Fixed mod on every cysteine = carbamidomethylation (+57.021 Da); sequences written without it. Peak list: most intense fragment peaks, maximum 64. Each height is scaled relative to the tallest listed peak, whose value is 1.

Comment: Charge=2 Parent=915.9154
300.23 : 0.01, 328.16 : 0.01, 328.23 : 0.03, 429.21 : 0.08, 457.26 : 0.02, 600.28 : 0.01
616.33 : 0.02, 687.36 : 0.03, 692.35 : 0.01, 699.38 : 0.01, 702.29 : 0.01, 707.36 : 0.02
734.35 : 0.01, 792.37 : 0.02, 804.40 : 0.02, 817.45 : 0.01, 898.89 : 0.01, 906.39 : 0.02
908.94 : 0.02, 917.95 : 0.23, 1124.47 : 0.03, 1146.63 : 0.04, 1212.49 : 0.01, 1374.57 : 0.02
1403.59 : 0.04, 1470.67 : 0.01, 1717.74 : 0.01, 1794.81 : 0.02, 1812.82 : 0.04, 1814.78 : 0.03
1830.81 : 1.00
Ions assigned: a2 = 300.23 | b2 = 328.23 | b3 = 457.26 | b5 = 707.36 | y6 = 734.35 | y8 = 906.39 | y10 = 1124.47 | y12 = 1374.57 | y14 = 1717.74
Candidate peptides:
- LK(hib)EYSSMDGSWQEGK (weak, 40%)

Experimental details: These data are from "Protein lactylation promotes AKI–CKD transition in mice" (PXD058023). Material from Mus musculus was analysed. The peptides result from digestion with trypsin. Which instrument? timsTOF Pro. Processing: isotope clusters collapsed and converted to charge 1; other peaks left as measured.